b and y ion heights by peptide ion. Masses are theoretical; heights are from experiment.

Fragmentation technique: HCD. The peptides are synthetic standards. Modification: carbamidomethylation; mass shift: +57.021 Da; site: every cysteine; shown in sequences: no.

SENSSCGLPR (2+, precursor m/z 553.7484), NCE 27
	175.119[16] y1
	217.082[76] b2
	272.172[71] y2
	331.125[19] b3
	442.277[31] y4
	445.711[23] y8^2
	602.308[43] y5
	689.340[43] y6
	776.372[47] y7
	835.325[9] b8
	890.415[100] y8

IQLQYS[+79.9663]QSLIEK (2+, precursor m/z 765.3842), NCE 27
	147.113[10] y1
	242.150[100] b2
	276.155[21] y2
	355.234[22] b3
	389.239[14] y3
	483.293[8] b4
	502.324[6] y4
	588.271[4] y9^2
	589.356[8] y5
	644.813[17] y10^2
	646.356[5] b5
	708.842[7] y11^2
	717.414[5] y6
	884.412[17] y7
	1047.476[22] y8
	1175.534[3] y9
	1288.618[53] y10

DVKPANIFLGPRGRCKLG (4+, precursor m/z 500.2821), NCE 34
	189.123[5] y2
	215.103[9] b2
	313.169[4] b6^2
	317.179[1] y5^2
	343.198[2] b3
	369.711[1] b7^2
	371.882[3] y10^3
	420.905[9] y11^3
	443.245[2] b8^2
	458.599[2] y12^3
	472.266[6] y8^2
	500.777[51] y9^2
	511.287[10] b5
	520.293[2] y14^3
	528.298[1] b10^2
	552.644[32] y15^3
	557.319[100] y10^2
	595.342[16] y16^3
	625.330[20] b6
	630.853[97] y11^2
	687.395[15] y12^2
	690.372[1] y6
	738.414[7] b7
	744.417[16] y13^2
	779.935[15] y14^2
	828.462[11] y15^2

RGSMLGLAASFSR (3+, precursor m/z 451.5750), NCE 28
	175.119[7] y1
	248.629[1] y4^2
	262.151[5] y2
	273.147[2] b5^2
	284.148[2] y5^2
	301.658[5] b6^2
	358.200[5] b7^2
	393.718[6] b8^2
	409.219[15] y3
	432.202[16] b4
	496.251[53] y4
	545.286[8] b5
	546.287[3] b11^2
	567.289[65] y5
	602.308[100] b6
	638.326[56] y6
	715.392[47] b7
	751.410[2] y7
	786.429[16] b8
	808.431[8] y8
	857.466[2] b9

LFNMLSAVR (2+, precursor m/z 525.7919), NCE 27
	175.119[6] y1
	261.160[27] b2
	274.187[2] y2
	345.224[5] y3
	375.203[22] b3
	395.716[2] y7^2
	432.257[34] y4
	469.250[3] y8^2
	506.243[5] b4
	545.341[39] y5
	619.327[2] b5
	676.381[25] y6
	790.424[100] y7
	937.492[14] y8

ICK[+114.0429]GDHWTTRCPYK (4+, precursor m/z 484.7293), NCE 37
	147.113[69] y1
	274.122[10] b2
	310.176[16] y2
	407.229[23] y3
	416.870[4] y9^3
	463.232[14] y7^2
	556.271[38] y8^2
	567.260[16] y4
	624.801[45] y9^2
	682.314[12] y10^2
	710.825[73] y11^2
	723.361[15] y5
	824.408[35] y6
	925.456[100] y7
	1111.535[51] y8
	1248.594[6] y9

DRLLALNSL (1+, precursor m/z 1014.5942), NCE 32
	219.134[1] y2
	272.135[10] b2
	333.177[4] y3
	385.219[5] b3
	446.261[2] y4
	498.303[4] b4
	517.298[3] y5
	569.341[7] b5
	682.425[5] b6
	796.468[9] b7
	883.500[8] b8
	899.567[100] y8

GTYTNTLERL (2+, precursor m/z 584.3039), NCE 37
	132.102[2] y1
	159.076[12] b2
	288.203[25] y2
	322.140[2] b3
	417.246[34] y3
	423.187[3] b4
	530.330[35] y4
	631.377[51] y5
	745.420[82] y6
	846.468[100] y7
	1009.531[30] y8

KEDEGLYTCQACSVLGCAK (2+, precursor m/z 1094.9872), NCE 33
	147.113[8] y1
	218.150[22] y2
	258.145[7] b2
	373.172[28] b3
	378.181[20] y3
	435.202[100] y4
	502.214[19] b4
	548.286[81] y5
	559.236[6] b5
	647.354[16] y6
	672.320[44] b6
	734.387[30] y7
	835.383[36] b7
	894.417[33] y8
	936.431[19] b8
	965.454[31] y9
	1093.513[21] y10
	1096.462[8] b9
	1224.520[11] b10
	1253.544[42] y11
	1295.557[15] b11
	1354.591[61] y12
	1517.655[31] y13
	1687.760[17] y15